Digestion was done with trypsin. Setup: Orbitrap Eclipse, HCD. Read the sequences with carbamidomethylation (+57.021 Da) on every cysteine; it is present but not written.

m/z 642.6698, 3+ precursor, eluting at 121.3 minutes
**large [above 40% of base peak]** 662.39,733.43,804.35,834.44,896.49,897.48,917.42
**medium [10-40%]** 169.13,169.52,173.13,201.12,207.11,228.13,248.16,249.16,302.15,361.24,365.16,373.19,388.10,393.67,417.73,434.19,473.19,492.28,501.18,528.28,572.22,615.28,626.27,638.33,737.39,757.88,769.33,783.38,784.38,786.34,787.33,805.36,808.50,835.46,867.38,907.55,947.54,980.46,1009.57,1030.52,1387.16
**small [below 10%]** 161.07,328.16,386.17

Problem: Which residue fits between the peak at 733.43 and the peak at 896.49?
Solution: Spacing 163.06 -> tyrosine (Y), residue mass 163.06.

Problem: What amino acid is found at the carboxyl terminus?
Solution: Lysine (K).

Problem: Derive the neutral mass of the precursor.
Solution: It is 1924.988 Da, since (m/z − 1.00728) × 3 gives that value.

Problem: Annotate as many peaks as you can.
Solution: {"y2": 248.16, "y3": 361.24, "y4": 492.28, "y6": 662.39, "y7": 733.43, "y8": 896.49, "y9": 1009.57, "b4": 386.17, "b8": 804.35, "b9": 917.42, "b10": 1030.52, "b8-H2O": 786.34, "b8-NH3": 787.33, "int GIM": 302.15, "int AGIM": 373.19}

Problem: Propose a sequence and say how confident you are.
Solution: QEGAPYTGILYAGIMLTK (near certain)

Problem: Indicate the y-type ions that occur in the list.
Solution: y2, y3, y4, y6, y7, y8 and y9.